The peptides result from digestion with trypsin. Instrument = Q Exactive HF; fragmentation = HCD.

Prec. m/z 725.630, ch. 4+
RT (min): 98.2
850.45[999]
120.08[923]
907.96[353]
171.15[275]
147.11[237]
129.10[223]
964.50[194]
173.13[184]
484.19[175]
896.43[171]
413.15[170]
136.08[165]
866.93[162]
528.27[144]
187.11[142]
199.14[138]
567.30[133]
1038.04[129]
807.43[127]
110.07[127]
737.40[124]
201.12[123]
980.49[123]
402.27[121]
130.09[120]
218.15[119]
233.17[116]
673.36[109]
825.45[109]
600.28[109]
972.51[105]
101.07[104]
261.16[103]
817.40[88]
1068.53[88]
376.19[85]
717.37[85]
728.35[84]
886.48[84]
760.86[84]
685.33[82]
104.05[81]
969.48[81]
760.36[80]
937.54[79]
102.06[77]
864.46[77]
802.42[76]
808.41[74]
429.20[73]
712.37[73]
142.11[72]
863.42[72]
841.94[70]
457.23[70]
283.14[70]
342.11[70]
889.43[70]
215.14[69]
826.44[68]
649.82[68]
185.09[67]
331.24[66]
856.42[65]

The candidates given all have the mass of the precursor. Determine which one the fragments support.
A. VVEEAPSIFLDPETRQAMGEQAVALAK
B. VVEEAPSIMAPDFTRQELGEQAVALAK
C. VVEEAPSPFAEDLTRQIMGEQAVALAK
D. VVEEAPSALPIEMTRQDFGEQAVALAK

Answer: A (VVEEAPSIFLDPETRQAMGEQAVALAK). Matches among the b and y ions: 14 for A, 11 for B, 9 for C and 8 for D.

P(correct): 99%
Fragment annotation:
101.07 imm Q
102.06 imm E
104.05 imm M
120.08 imm F
129.10 y1-H2O+
130.09 y1-NH3+
147.11 y1+
171.15 a2+
185.09 int PS
199.14 b2+
201.12 y2-NH3+
218.15 y2+
233.17 int IF-CO
261.16 int IF
331.24 y3+
376.19 int FLD
402.27 y4+
429.20 int VEEA
457.23 b4+
528.27 b5+
567.30 y16+++
673.36 int PSIFLD
737.40 y14++
807.43 b8-H2O+
841.94 y16-NH3++
850.45 y16++
907.96 y17++
964.50 y18++
972.51 b9+
1038.04 y19++